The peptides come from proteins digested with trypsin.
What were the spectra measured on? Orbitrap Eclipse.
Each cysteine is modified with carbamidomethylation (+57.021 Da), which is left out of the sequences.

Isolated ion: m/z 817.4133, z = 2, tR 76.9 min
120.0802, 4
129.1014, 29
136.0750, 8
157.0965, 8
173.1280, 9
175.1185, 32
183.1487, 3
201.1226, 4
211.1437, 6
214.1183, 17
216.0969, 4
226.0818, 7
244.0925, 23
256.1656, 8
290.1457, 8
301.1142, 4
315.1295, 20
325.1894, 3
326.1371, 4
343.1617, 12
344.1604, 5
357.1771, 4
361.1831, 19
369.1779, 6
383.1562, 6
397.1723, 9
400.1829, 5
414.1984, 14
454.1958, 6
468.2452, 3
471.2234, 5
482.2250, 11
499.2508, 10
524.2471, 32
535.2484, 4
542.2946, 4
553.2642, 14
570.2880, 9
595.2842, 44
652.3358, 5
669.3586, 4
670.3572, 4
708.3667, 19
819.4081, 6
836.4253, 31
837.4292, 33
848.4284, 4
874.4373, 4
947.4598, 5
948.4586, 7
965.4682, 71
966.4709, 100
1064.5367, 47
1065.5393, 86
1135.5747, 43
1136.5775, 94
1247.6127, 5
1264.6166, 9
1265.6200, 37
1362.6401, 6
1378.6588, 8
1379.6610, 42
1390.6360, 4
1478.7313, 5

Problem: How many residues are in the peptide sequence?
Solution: 15 residues long.

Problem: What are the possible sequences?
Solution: GVVNEAVEQIAYADR [0.99]

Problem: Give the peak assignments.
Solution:
129.1014 → a2
136.0750 → imm Y
157.0965 → b2
175.1185 → y1
214.1183 → int VN
216.0969 → int NE-CO
226.0818 → int NE-H2O
244.0925 → int NE
256.1656 → b3
290.1457 → y2
315.1295 → int NEA
343.1617 → int VNE
344.1604 → y3-NH3
357.1771 → int VEQ
361.1831 → y3
414.1984 → int VNEA
482.2250 → b5-NH3
499.2508 → b5
524.2471 → y4
542.2946 → a6
553.2642 → b6-NH3
570.2880 → b6
595.2842 → y5
652.3358 → b7-NH3
669.3586 → b7
708.3667 → y6
836.4253 → y7
837.4292 → y7 13C
947.4598 → y8-H2O
965.4682 → y8
1064.5367 → y9
1135.5747 → y10
1264.6166 → y11
1378.6588 → y12

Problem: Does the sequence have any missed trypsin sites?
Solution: None were missed.